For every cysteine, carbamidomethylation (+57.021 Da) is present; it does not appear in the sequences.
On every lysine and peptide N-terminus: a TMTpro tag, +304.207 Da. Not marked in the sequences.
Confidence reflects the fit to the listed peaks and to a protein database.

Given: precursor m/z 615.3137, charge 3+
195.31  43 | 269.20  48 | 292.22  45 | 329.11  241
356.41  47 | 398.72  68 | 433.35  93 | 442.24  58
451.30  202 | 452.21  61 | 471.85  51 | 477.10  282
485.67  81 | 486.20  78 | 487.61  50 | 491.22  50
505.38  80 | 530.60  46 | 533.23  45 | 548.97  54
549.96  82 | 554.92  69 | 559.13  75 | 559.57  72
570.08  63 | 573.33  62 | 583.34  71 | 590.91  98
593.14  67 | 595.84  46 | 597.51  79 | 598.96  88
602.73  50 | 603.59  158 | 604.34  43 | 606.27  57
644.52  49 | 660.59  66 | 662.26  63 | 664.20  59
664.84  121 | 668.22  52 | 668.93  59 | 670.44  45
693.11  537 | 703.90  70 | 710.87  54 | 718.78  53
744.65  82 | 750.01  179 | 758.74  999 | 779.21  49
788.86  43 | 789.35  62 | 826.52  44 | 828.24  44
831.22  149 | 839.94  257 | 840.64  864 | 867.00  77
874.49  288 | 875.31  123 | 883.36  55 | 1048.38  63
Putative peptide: SIYQSSPLFGMYF
Confidence in the match: strong, 90%
Close rivals: none in contention
Elemental formula: C82[13C]7H127N15[15N]2O23S
Calculated monoisotopic mass: 1842.9187 Da
Error: +0.3 ppm
Share of listed intensity explained: 40%
Bonds covered: 8 of 12
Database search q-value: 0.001
From protein: Mitochondrial amidoxime reducing component 2 (Mtarc2, Q922Q1)
Residues: 307-319
Species: Mus musculus
Precursor neutral mass: 1842.919 Da
Order not shown by the fragments: S1-I2, Y3-Q4, P7-L8
Fragment assignments: b11^2+ (758.74), b10^2+ (693.11), y7 (874.49), b12^2+ (839.94), y2 (329.11), b12-18^2+ (831.22), y7 isotope (875.31), b9^2+ (664.84), b8^2+ (590.91), b6^2+ (485.67), b2 (505.38), y9 (1048.38)

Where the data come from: Taxonomy: Mus musculus. Protease: trypsin. Setup: Orbitrap Eclipse, CID. Fragments were measured at unit resolution, so match them within 0.5 m/z.